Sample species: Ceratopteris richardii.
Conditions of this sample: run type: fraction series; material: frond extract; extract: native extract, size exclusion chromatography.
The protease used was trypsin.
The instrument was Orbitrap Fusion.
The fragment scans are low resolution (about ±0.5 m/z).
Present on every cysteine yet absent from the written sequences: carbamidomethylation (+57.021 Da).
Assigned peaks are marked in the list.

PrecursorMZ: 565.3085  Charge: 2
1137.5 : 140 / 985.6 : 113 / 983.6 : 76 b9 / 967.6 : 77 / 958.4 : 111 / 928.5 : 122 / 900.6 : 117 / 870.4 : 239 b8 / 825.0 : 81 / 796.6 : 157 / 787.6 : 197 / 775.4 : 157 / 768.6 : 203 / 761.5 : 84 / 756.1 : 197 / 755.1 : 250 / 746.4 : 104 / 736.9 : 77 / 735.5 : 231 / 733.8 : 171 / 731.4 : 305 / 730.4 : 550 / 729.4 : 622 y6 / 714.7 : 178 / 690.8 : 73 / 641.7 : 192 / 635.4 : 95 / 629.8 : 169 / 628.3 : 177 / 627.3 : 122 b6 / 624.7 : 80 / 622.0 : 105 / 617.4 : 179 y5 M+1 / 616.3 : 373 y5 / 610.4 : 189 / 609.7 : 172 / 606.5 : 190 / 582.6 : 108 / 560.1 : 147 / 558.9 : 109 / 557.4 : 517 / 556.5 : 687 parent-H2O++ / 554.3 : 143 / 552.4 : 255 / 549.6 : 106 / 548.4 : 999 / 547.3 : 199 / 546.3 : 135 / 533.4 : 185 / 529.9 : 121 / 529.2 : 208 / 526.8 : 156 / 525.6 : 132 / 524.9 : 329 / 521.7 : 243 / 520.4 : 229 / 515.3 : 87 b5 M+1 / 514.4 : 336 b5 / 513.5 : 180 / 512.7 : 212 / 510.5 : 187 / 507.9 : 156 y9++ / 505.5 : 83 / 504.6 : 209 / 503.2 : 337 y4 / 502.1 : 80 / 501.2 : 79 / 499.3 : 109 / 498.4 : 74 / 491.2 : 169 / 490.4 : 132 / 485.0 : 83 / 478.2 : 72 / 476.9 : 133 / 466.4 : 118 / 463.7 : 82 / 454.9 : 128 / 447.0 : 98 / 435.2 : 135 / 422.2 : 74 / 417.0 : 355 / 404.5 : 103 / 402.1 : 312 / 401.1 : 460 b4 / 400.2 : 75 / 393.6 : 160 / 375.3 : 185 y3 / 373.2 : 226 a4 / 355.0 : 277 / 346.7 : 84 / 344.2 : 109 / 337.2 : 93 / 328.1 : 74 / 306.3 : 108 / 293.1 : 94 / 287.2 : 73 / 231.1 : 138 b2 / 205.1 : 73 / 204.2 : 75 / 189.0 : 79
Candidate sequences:
1. DDGILIQDIK 0.99
Modified residues: none; Formula: C49H84N12O18; Backbone bonds with an ion: 8 of 9; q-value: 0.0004; From protein: DUF3598 domain-containing protein (KP509_03G040100, A0A8T2UZ78); Residues: 285-294; Taxon: Ceratopteris richardii; Residues the ladder does not order: G3-I4